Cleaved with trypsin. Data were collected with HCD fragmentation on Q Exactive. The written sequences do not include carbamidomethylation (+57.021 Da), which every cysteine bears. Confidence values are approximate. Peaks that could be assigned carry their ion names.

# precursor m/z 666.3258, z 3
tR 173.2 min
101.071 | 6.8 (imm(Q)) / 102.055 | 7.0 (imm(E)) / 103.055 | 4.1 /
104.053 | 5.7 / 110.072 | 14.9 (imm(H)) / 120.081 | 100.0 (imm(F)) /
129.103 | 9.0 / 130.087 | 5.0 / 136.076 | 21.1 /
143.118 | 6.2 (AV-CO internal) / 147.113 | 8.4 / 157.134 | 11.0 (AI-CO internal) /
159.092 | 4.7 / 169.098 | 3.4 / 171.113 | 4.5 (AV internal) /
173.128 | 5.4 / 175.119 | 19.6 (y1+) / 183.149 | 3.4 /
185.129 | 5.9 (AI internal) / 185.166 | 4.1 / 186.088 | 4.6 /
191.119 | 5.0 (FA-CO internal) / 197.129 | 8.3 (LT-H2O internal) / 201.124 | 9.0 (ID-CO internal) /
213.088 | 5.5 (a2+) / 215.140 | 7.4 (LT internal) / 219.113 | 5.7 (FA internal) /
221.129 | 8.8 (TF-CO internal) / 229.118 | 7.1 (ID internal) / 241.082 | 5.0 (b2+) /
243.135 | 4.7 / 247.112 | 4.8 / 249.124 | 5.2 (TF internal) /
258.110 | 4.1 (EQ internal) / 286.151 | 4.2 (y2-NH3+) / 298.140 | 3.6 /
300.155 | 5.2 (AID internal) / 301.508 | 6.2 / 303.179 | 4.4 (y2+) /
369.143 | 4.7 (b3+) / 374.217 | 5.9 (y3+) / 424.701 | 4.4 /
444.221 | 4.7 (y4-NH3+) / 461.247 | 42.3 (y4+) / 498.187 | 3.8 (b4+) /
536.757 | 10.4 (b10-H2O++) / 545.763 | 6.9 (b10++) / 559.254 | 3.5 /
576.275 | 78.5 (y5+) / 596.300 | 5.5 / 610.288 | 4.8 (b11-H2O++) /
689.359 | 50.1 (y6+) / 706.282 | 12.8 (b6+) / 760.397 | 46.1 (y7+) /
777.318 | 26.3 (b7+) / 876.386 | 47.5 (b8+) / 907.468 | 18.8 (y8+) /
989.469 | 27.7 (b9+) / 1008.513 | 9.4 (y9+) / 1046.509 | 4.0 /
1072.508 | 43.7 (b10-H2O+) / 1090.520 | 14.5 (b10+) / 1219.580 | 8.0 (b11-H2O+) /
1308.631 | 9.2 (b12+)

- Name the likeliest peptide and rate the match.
  (-17.03)-QEQEAHAVLTFAIDSAQR
Probability: 99%

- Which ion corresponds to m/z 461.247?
  Assignment for m/z 461.247: y4+, i.e. the last 4 residues (SAQR), charge 1+.

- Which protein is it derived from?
  Exosome complex component RRP46 (EXOSC5, A0A8V0XXJ3, Gallus gallus), residues 162 to 179.

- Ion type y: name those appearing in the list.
  y1, y2, y3, y4, y5, y6, y7, y8 and y9.

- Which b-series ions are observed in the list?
  b2, b3, b4, b6, b7, b8, b9, b10 and b12.